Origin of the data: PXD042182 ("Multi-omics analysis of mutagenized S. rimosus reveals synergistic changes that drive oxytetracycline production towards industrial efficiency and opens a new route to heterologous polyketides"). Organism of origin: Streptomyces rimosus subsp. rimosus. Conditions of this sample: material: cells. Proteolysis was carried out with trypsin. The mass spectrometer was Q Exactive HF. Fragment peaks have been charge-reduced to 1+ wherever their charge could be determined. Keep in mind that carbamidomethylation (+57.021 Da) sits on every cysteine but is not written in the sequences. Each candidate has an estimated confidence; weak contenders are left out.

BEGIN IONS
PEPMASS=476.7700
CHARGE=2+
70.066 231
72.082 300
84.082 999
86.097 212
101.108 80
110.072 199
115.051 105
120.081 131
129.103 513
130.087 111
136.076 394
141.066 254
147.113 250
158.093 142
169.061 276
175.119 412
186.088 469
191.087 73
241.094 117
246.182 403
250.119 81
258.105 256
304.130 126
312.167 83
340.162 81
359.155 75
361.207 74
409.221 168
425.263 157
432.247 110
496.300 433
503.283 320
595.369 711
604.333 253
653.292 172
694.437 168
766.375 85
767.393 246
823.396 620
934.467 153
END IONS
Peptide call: GGGSVVAHLR, probability 99%
Bonds covered: 6 of 9; Protein: Geranyl diphosphate 2-C-methyltransferase (SRIMR7_02530, A0ABY3YTA6); Location: 106-115; Taxon: Streptomyces rimosus; Observed mass: 951.525 Da; Order taken from the database: G3-S4, H8-L9
Ion assignments:
ion	m/z
imm V	72.082
imm L/I	86.097
imm H	110.072
b2	115.051
y1-NH3	158.093
y1	175.119
b4-H2O	241.094
b5-H2O	340.162
y3	425.263
y4	496.300
y5	595.369
y6	694.437